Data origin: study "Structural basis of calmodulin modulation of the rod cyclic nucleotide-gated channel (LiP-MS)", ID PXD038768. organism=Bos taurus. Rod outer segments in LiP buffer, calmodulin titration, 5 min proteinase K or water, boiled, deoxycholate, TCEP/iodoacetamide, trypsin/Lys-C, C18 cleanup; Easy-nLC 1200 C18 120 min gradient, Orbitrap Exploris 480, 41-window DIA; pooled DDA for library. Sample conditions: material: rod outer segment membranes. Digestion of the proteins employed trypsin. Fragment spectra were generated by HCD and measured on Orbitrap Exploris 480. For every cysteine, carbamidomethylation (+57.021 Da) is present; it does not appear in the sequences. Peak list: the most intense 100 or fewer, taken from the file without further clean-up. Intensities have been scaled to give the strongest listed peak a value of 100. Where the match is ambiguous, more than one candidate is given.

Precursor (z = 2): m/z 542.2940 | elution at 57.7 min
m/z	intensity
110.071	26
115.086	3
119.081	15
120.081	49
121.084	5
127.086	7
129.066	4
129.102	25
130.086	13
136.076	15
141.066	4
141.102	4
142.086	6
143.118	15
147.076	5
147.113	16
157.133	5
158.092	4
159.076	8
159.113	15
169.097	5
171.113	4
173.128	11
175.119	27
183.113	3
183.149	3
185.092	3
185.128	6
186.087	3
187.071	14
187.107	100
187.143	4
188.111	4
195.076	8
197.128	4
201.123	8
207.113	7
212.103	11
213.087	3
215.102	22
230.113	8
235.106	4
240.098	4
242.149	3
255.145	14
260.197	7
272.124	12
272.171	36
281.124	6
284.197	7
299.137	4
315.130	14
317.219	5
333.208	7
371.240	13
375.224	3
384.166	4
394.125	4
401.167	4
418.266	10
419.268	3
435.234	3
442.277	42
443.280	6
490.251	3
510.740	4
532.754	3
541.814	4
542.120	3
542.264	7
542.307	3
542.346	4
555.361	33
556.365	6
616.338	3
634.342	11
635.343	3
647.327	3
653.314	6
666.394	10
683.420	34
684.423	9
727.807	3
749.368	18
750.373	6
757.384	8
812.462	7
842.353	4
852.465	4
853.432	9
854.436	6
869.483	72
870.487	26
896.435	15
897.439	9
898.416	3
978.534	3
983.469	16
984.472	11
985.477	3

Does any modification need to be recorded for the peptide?
No, nothing to report.

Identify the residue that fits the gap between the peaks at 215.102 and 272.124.
Spacing 57.022 -> glycine (G), residue mass 57.021.

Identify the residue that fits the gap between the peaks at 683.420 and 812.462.
The residue mass of glutamate (E) is 129.043, which matches the gap of 129.042.

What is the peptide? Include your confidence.
DVGEQIAVPR [0.99]

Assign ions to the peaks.
143.118 (internal AV-CO), 157.133 (internal IA-CO), 158.092 (y1-NH3), 159.076 (internal GE-CO), 171.113 (internal AV), 175.119 (y1), 185.128 (internal IA), 187.071 (internal GE), 187.107 (a2), 188.111 (a2 M+1), 197.128 (internal VP), 215.102 (b2), 242.149 (internal QI), 255.145 (y2-NH3), 272.124 (b3), 272.171 (y2), 284.197 (internal IAV), 315.130 (internal GEQ), 371.240 (y3), 401.167 (b4), 442.277 (y4), 443.280 (y4 M+1), 555.361 (y5), 556.365 (y5 M+1), 666.394 (y6-NH3), 683.420 (y6), 684.423 (y6 M+1), 812.462 (y7), 852.465 (y8-NH3), 869.483 (y8), 870.487 (y8 M+1)

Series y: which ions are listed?
y1, y2, y3, y4, y5, y6, y7 and y8.

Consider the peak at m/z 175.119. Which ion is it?
The ion y1 accounts for m/z 175.119: the last residue (R), charge 1+.

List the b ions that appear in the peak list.
b2, b3 and b4.

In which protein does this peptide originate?
Cytoplasmic dynein 1 intermediate chain 2 (DYNC1I2, Q0III3), residues 572 to 581.